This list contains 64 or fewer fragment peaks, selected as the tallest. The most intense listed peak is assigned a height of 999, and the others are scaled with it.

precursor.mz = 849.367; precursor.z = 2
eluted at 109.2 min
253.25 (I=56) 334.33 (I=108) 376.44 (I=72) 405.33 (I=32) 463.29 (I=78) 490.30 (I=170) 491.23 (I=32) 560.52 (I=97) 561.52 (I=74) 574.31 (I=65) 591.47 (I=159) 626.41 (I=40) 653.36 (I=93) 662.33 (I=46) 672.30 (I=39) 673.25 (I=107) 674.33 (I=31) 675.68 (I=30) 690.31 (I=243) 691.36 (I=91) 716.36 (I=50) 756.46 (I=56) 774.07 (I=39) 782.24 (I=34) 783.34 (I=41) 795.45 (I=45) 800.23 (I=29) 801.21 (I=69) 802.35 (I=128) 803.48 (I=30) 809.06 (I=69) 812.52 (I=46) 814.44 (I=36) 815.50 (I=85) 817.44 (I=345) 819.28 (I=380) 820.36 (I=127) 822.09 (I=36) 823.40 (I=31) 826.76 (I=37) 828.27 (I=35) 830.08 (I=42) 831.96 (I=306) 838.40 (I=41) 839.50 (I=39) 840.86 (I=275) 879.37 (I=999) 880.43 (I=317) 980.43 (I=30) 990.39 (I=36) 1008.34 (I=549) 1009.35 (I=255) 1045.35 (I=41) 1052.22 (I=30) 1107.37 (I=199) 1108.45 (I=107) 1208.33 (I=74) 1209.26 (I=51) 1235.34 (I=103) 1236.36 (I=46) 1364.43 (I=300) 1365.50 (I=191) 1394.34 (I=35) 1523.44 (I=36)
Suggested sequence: WM[+15.9949]EQVEPEYWER
Probability: 99%
Formula: C77H104N18O24S
Monoisotopic mass: 1696.7192 Da
Cleavages seen: 10 of 11
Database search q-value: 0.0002
Neutral mass: 1696.719 Da
Identified fragments: y6 = 879.37; y7 = 1008.34; b6 = 819.28; y6+i = 880.43; y10 = 1364.43; y7+i = 1009.35; b5 = 690.31; y8 = 1107.37; y10+i = 1365.50; y3 = 490.30; b4 = 591.47; b6-NH3 = 802.35; b6+i = 820.36; b2 = 334.33; b5-NH3 = 673.25; y8+i = 1108.45; y9 = 1235.34; y4 = 653.36; b5+i = 691.36; b3 = 463.29; b9 = 1208.33; b6-H2O = 801.21; b4-NH3 = 574.31; y11(2+) = 756.46; b9+i = 1209.26; a5 = 662.33; y9+i = 1236.36; b8 = 1045.35; b5-H2O = 672.30; y7-H2O = 990.39; b11 = 1523.44; y5 = 782.24; y3+i = 491.23; b5-NH3+i = 674.33; b6-NH3+i = 803.48

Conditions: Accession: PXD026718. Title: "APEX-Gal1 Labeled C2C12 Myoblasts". Derived from Mus musculus. Experimental condition: strain: C2C12; material: myoblast cells; treatment: APEX-galectin-1 proximity labeling; extract: streptavidin enrichment of biotinylated proteins. Protease for the digest: trypsin. Fragmentation by CID; spectra measured on Orbitrap Fusion. Low-resolution MS/MS; allow 0.5 m/z on fragment masses.